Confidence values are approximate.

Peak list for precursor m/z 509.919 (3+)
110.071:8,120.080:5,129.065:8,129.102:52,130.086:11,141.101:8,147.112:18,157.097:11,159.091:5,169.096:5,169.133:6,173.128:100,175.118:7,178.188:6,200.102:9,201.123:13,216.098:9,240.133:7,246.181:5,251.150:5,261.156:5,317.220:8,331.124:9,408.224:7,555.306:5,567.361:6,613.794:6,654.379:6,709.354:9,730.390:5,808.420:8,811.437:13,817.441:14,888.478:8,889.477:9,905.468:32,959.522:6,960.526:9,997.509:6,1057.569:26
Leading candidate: SLTNDWEDHLAVK (prob. 99%)
Modifications: none | Matched intensity: 55% | Cleavages seen: 8 of 12 | Measured neutral mass: 1526.735 Da
Peaks accounted for:
110.071:8 immonium H,120.080:5 ?,129.065:8 ?,129.102:52 y1-H2O,130.086:11 y1-NH3,141.101:8 ?,147.112:18 y1,157.097:11 ?,159.091:5 immonium W,169.096:5 ?,169.133:6 ?,173.128:100 a2,175.118:7 ?,178.188:6 ?,200.102:9 ?,201.123:13 b2,216.098:9 int. TN,240.133:7 ?,246.181:5 y2,251.150:5 int. HL,261.156:5 ?,317.220:8 y3,331.124:9 int. TND,408.224:7 ?,555.306:5 ?,567.361:6 y5,613.794:6 y10²⁺,654.379:6 ?,709.354:9 ?,730.390:5 ?,808.420:8 ?,811.437:13 y7,817.441:14 ?,888.478:8 ?,889.477:9 ?,905.468:32 ?,959.522:6 ?,960.526:9 ?,997.509:6 y8,1057.569:26 ?
Probably mixed in: LPVDSVFNK, charge 2, m/z 509.78; its peaks: 261.156 [y2], 408.224 [y3], 709.354 [y6], 808.420 [y7], 905.468 [y8]

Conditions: The proteins had been digested by trypsin. Spectrometer: Orbitrap Fusion Lumos.